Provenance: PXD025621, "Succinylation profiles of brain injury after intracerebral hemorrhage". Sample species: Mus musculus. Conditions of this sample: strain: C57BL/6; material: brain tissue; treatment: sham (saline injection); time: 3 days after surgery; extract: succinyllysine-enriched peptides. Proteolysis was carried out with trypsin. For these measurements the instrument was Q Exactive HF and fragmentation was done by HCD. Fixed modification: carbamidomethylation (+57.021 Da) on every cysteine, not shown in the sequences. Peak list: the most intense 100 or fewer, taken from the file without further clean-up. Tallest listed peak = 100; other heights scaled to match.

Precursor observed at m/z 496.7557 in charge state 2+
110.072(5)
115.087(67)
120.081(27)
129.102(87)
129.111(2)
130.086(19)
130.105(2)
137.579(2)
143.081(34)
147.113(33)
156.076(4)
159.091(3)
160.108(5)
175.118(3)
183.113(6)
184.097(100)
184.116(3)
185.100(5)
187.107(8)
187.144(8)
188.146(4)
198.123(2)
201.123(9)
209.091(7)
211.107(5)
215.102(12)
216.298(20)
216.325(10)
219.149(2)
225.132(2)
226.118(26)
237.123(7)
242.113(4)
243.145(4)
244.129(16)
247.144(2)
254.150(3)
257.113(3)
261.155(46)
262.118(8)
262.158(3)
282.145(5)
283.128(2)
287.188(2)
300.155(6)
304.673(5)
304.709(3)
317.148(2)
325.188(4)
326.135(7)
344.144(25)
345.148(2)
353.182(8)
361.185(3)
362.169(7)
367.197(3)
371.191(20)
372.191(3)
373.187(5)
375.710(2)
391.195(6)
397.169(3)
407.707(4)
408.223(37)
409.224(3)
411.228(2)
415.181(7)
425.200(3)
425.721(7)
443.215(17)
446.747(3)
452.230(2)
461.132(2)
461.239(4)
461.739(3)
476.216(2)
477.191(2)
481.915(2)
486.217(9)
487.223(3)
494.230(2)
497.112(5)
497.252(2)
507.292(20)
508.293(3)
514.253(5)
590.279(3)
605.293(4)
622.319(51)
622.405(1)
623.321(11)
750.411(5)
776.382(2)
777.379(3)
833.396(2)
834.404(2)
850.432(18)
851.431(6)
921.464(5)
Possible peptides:
#1 AAK[Succinyl]DVFNK (0.99)
PTMs: succinylation on K3
Precursor mass error: -0.6 ppm
Protein: Non-selective voltage-gated ion channel VDAC3 (Vdac3, Q60931)
Order taken from the database: none
Peak labels:
- a2, 115.087
- Imm-F, 120.081
- y1-H2O, 129.102
- y1-NH3, 130.086
- y1-H2O isotope, 130.105
- b2, 143.081
- y1, 147.113
- DV-CO internal, 187.107
- DV internal, 215.102
- VF-CO internal, 219.149
- y2-H2O, 243.145
- y2-NH3, 244.129
- VF internal, 247.144
- y4²⁺, 254.150
- y2, 261.155
- FN internal, 262.118
- y2 isotope, 262.158
- AK[Succinyl] internal, 300.155
- K[Succinyl]D internal, 344.144
- K[Succinyl]D internal isotope, 345.148
- b3-H2O, 353.182
- VFN internal, 361.185
- DVF internal, 362.169
- b3, 371.191
- b3 isotope, 372.191
- y3-NH3, 391.195
- y3, 408.223
- y3 isotope, 409.224
- AK[Succinyl]D internal, 415.181
- y6²⁺, 425.721
- K[Succinyl]DV internal, 443.215
- y7-H2O²⁺, 452.230
- y7²⁺, 461.239
- y7²⁺ isotope, 461.739
- DVFN internal, 476.216
- b4, 486.217
- b4 isotope, 487.223
- y4, 507.292
- y4 isotope, 508.293
- AK[Succinyl]DV internal, 514.253
- K[Succinyl]DVF internal, 590.279
- y5-NH3, 605.293
- y5, 622.319
- y5 isotope, 623.321
- y6-NH3, 833.396
- y6-NH3 isotope, 834.404
- y6, 850.432
- y6 isotope, 851.431
- y7, 921.464